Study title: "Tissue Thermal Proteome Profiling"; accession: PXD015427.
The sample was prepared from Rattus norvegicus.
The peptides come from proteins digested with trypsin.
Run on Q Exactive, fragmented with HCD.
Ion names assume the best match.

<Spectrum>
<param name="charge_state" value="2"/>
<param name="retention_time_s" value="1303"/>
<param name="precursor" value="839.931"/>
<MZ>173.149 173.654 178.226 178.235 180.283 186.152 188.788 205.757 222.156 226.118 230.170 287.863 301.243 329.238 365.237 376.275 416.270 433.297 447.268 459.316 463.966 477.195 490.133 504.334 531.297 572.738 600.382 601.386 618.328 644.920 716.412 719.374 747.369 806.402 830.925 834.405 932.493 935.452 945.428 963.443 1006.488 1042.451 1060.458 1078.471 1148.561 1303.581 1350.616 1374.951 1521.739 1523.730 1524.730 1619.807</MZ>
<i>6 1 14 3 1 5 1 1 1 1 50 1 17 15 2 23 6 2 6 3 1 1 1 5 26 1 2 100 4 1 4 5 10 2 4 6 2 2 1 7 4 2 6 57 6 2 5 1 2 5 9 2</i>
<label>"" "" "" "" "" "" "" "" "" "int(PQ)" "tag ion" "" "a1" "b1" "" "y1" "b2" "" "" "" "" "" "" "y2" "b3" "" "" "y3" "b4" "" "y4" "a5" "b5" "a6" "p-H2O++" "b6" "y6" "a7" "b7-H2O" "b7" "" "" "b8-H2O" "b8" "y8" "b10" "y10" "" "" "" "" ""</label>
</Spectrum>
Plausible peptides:
- [TMT6plex]-VSDSESEDPQK[TMT6plex] (99%)
Modified residues: a TMT 6/10/11-plex tag on the N-terminus and a TMT 6/10/11-plex tag on K11
Molecular formula: C64[13C]8H117N15[15N]2O28
Theoretical neutral mass: 1677.8463 Da
Share of listed intensity explained: 82%
Protein match: Protein IWS1 homolog (Iws1, Q3SWT4)
Protein positions: 247-257
Neutral mass: 1677.847 Da